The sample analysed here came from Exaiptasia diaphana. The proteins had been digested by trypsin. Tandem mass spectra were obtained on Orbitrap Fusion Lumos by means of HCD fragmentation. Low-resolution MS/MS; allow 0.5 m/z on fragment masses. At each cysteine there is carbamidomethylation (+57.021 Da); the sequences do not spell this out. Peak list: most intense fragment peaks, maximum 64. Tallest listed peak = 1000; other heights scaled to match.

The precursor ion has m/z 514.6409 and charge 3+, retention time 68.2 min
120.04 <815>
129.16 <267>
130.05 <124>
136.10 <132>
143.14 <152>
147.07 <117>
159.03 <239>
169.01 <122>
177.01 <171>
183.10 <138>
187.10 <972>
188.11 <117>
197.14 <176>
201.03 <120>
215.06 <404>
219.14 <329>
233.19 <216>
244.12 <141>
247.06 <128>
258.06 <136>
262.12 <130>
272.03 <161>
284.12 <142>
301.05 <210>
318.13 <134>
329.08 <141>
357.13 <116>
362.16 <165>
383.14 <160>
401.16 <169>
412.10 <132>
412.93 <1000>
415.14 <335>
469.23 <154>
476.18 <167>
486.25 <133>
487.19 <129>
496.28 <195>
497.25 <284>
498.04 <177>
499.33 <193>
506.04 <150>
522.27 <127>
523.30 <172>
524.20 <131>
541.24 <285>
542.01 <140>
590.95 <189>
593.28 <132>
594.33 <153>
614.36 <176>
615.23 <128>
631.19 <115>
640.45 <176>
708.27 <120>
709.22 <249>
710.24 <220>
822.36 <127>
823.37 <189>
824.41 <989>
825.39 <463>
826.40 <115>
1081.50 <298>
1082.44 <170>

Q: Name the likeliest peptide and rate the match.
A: TLFVSGLPIDVKPR, firm, 99%

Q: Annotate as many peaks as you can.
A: {"412.93": "y7++", "824.41": "y7", "187.10": "a2", "120.04": "imm F", "825.39": "y7 isotope", "215.06": "b2", "1081.50": "y10", "541.24": "y10++", "499.33": "y4", "590.95": "y11++", "197.14": "b2-H2O", "614.36": "y5", "1082.44": "y10 isotope", "362.16": "b3", "272.03": "y2", "383.14": "y3-NH3", "469.23": "y8++", "522.27": "b10++"}

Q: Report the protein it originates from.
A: RRM domain-containing protein (A0A913X565), residues 22 to 35; number of other genes with the same peptide: 1.

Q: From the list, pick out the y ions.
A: y2, y4, y5, y7, y8, y10 and y11.

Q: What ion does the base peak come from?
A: mz=412.93; ion=y7++; description=the last 7 residues (PIDVKPR), charge 2+